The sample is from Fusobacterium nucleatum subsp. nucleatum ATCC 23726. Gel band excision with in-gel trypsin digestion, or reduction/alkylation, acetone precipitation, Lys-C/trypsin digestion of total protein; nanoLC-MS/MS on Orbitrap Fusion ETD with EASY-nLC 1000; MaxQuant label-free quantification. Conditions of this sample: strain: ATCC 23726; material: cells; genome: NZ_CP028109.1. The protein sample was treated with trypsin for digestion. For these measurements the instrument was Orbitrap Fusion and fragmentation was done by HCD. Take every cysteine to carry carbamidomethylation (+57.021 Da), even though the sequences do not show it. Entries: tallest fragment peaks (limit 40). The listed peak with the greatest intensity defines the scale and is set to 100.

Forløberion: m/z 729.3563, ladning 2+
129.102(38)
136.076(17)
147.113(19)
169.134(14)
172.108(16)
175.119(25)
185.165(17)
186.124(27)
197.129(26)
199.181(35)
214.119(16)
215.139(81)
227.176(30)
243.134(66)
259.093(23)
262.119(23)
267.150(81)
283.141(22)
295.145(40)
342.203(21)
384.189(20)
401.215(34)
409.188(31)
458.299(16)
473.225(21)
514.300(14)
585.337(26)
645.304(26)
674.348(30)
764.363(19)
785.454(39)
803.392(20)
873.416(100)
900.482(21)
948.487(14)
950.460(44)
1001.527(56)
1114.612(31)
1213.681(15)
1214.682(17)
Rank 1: FFNVFEGNNIEK
Conf.: 99%
Other contenders: -
Modified residues: none; Matched intensity: 25%; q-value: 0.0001; Species: Fusobacterium nucleatum
Explained peaks:
129.102(38) "y(1)-H2O"
136.076(17) "none"
147.113(19) "y(1)"
169.134(14) "none"
172.108(16) "none"
175.119(25) "none"
185.165(17) "none"
186.124(27) "none"
197.129(26) "none"
199.181(35) "none"
214.119(16) "none"
215.139(81) "none"
227.176(30) "none"
243.134(66) "none"
259.093(23) "none"
262.119(23) "none"
267.150(81) "a(2)"
283.141(22) "none"
295.145(40) "b(2)"
342.203(21) "none"
384.189(20) "none"
401.215(34) "none"
409.188(31) "b(3)"
458.299(16) "none"
473.225(21) "none"
514.300(14) "none"
585.337(26) "none"
645.304(26) "none"
674.348(30) "y(6)"
764.363(19) "none"
785.454(39) "none"
803.392(20) "y(7)"
873.416(100) "none"
900.482(21) "none"
948.487(14) "none"
950.460(44) "y(8)"
1001.527(56) "none"
1114.612(31) "none"
1213.681(15) "none"
1214.682(17) "none"